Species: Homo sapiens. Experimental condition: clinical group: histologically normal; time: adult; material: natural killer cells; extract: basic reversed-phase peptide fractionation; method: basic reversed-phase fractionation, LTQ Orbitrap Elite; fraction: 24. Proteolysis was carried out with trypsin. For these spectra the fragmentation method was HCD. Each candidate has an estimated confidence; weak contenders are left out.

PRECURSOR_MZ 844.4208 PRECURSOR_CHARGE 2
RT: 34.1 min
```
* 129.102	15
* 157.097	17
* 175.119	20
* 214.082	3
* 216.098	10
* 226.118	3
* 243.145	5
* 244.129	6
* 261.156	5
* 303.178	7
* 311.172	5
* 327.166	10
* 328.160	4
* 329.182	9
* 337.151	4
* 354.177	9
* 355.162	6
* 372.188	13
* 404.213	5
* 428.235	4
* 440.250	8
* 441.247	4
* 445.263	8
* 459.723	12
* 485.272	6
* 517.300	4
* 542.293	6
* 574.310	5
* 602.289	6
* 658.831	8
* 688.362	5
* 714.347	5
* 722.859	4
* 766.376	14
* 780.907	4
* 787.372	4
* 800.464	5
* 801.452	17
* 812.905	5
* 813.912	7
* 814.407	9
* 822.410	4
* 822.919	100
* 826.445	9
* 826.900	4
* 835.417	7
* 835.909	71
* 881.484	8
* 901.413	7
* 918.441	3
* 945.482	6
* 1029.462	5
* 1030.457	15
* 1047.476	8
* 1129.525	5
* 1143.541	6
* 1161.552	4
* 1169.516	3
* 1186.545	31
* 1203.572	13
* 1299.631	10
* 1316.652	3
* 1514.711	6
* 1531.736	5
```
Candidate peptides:
- (+43.01)-LSQIGVENTEENRR, 99%
Theoretical neutral mass: 1686.8285 Da
Precursor mass error: -0.9 ppm
Matched intensity: 60%
Bonds covered: 10 of 13
Measured neutral mass: 1686.827 Da
Residues whose order the peaks leave open: N8-E10, N12-R13
Annotation:
mz,ion
129.102,a1
157.097,b1
175.119,y1
216.098,int(SQ)
226.118,b2-H2O
244.129,b2
311.172,int(SQI-H2O)
329.182,int(SQI)
354.177,b3-H2O
355.162,b3-NH3
372.188,b3
428.235,y3-NH3
445.263,y3
459.723,y7^2+
485.272,b4
542.293,b5
574.310,y4
602.289,y10^2+
658.831,y11^2+
714.347,y12-NH3^2+
722.859,y12^2+
766.376,y13^2+
787.372,y6-NH3
835.417,parent-H2O^2+
835.909,parent-NH3^2+
901.413,y7-NH3
918.441,y7
1029.462,y8-H2O
1030.457,y8-NH3
1047.476,y8
1129.525,y9-NH3
1186.545,y10-NH3
1203.572,y10
1299.631,y11-NH3
1316.652,y11
1514.711,y13-NH3
1531.736,y13